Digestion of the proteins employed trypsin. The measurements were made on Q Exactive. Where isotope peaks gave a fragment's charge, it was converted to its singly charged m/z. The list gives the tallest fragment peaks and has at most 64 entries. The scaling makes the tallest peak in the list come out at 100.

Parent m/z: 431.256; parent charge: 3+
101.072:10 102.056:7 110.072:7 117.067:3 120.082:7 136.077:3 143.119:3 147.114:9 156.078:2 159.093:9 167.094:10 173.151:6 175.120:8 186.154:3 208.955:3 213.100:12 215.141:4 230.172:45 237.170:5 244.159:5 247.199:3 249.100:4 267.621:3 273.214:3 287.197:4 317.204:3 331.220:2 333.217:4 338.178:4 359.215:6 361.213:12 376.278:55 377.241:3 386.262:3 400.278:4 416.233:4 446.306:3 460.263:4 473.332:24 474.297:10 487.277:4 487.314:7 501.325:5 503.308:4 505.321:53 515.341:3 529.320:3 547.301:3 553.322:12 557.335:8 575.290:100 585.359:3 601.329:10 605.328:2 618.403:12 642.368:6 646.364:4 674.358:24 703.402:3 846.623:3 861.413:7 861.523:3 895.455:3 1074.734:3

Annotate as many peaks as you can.
376.278 y(1), 505.321 y(2), 618.403 y(3), 359.215 b(1), 460.263 b(2), 575.290 b(3), 674.358 b(4), 487.314 y(2)-H2O, 244.159 y(2)-H2O 2+, 331.220 a(1), 646.364 a(4), 102.056 imm E, 230.172 cleaved tag

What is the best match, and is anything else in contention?
(+229.16)-ETDVIEK(+229.16) - almost certain

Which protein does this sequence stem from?
ATP synthase subunit alpha (atpA, Q0K5M5), residues 125 to 131.

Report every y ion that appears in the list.
y1, y2 and y3.

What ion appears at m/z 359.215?
That peak, m/z 359.215, is b(1): the first residue (E), charge 1+.

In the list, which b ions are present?
b1, b2, b3 and b4.